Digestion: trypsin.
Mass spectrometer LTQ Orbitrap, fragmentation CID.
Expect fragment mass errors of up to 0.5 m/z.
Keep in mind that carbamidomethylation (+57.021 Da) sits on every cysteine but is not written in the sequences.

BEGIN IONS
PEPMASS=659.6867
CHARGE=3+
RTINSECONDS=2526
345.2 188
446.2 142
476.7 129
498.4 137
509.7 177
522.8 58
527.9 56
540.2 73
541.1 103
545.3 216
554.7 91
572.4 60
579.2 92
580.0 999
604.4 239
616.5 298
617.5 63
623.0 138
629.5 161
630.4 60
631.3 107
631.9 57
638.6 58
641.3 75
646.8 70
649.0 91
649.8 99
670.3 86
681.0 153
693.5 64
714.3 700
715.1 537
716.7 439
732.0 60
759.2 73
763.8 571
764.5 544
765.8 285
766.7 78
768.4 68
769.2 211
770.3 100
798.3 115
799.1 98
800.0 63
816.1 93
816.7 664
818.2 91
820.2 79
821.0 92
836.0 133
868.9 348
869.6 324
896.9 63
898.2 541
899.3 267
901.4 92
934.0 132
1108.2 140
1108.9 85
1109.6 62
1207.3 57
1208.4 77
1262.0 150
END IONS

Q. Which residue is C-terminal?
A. That is arginine (R).

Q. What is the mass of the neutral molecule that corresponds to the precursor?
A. 1976.038 Da, obtained as 3 × (m/z − 1.00728).

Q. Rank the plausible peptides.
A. LAFGTNDVTLDDVAVTGIR
Est. probability: 99%
Alternatives: nothing close

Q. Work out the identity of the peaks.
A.
* 580.0 = y11++
* 816.7 = b16++
* 716.7 = b14++
* 616.5 = y6+
* 604.4 = b6+
* 545.3 = y5+
* 345.2 = y3+
* 446.2 = y4+
* 623.0 = b12-H2O++
* 896.9 = y17++
* 617.5 = y6+ iso1
* 631.9 = b12++

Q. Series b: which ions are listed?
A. b6, b12, b14 and b16.

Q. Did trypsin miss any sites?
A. The peptide contains none.